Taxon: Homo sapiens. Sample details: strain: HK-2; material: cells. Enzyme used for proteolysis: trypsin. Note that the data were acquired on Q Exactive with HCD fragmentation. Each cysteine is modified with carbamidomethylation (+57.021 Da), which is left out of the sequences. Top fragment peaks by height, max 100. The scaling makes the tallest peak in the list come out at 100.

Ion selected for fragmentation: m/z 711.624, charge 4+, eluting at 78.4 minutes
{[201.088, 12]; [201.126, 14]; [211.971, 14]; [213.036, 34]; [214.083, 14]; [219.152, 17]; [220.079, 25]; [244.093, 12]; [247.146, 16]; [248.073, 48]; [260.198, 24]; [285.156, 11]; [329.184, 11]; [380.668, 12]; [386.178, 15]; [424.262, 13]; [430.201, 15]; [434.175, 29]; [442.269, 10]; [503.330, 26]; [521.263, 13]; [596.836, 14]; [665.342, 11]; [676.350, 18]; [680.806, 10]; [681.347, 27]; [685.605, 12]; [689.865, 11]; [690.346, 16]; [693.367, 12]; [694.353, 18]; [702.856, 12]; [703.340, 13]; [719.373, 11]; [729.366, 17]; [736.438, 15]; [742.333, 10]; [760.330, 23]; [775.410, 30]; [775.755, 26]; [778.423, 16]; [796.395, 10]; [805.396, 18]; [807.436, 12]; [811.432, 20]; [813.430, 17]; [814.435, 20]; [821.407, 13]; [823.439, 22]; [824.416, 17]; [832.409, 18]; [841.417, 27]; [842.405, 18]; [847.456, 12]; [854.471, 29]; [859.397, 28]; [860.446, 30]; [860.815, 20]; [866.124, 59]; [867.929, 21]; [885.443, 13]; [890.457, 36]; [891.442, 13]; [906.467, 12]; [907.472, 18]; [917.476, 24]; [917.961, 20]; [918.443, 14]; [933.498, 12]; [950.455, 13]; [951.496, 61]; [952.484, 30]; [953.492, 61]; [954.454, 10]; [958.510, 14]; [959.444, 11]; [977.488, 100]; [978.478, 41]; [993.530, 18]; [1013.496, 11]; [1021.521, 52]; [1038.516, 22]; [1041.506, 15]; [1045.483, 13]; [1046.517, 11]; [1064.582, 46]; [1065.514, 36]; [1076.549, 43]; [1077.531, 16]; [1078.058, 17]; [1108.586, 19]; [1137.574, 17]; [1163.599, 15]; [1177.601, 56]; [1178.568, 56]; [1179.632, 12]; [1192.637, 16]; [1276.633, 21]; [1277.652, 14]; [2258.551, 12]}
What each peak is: 260.198 is y2+, 503.330 is y5+, 951.496 is y9+, 1064.582 is y10+, 1192.637 is y11+, 596.836 is y11++, 775.410 is y14++, 832.409 is y15++, 867.929 is y16++, 917.476 is y17++, 1021.521 is y19++, 681.347 is y19+++, 1078.058 is y20++, 775.755 is y22+++, 813.430 is y23+++, 866.124 is y25+++, 689.865 is y26++++, 248.073 is b2+, 890.457 is b17++, 729.366 is y7-H2O+, 1276.633 is b13-H2O+, 1277.652 is b13-NH3+, 220.079 is a2+, 285.156 is VAN internal, 329.184 is GTIG internal
Match: SCGTIGLIHAVANNQDKLGFEDGSVLK
Probability correct: 0.99
Formula: C122H199N35O41S
Calculated mass: 2842.4283 Da
Intensity explained: 31%
Measured neutral mass: 2842.467 Da
Specificity: one end was not made by the enzyme
Stretches of unproven order: G3-T4, G6-L7, H9-A10, N14-D16, G19-D22, G23-V25, L26-K27